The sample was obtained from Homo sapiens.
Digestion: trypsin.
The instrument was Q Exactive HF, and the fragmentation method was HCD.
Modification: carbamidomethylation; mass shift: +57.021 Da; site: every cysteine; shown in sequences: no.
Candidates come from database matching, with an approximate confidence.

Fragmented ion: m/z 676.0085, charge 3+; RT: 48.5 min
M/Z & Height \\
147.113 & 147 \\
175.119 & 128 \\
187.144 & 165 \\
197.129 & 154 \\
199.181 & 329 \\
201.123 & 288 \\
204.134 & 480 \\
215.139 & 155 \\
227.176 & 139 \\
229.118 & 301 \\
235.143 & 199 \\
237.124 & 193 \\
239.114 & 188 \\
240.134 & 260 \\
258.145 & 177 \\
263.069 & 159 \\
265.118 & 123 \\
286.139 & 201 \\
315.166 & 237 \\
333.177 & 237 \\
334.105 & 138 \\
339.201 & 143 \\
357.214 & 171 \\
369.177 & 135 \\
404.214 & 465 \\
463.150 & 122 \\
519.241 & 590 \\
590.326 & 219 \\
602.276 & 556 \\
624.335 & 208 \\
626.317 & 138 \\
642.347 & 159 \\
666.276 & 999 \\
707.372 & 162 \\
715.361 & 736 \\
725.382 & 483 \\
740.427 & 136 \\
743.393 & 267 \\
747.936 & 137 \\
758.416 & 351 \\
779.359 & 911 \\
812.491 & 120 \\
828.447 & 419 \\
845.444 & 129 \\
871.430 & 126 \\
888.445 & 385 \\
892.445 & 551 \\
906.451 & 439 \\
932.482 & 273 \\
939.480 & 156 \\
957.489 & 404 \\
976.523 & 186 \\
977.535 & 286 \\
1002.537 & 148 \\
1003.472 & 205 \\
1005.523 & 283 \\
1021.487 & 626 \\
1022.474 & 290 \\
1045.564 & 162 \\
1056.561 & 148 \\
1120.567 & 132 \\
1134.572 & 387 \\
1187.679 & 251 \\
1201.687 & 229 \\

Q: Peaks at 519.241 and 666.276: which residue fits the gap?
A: The residue mass of methionine (M) with oxidation is 147.035, which matches the gap of 147.035.

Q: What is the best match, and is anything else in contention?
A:
  EKVGEVTYVELLM[Oxidation]DAEGK (confidence 99%)

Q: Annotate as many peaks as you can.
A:
147.113  y1+
204.134  y2+
333.177  y3+
404.214  y4+
519.241  y5+
666.276  y6+
779.359  y7+
892.445  y8+
1021.487  y9+
1120.567  y10+
258.145  b2+
357.214  b3+
642.347  b6+
743.393  b7+
906.451  b8+
1005.523  b9+
1134.572  b10+
624.335  b11++
315.166  y3-H2O+
602.276  y6-CH4SO+
715.361  y7-CH4SO+
828.447  y8-CH4SO+
957.489  y9-CH4SO+
1003.472  y9-H2O+
1056.561  y10-CH4SO+
240.134  b2-H2O+
339.201  b3-H2O+
725.382  b7-H2O+
888.445  b8-H2O+
977.535  a9+
199.181  LL-CO internal
201.123  VT internal
227.176  LL internal
229.118  EV internal
237.124  TY-CO internal
263.069  M[Oxidation]D internal
265.118  TY internal
286.139  VGE internal
334.105  M[Oxidation]DA internal
463.150  M[Oxidation]DAE internal

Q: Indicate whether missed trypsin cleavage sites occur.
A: Yes; the enzyme missed 1, after K2.

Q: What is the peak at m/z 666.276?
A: m/z 666.276, ion y6+, the last 6 residues (MDAEGK), charge 1+.

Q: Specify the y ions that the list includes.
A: y1, y2, y3, y4, y5, y6, y7, y8, y9 and y10.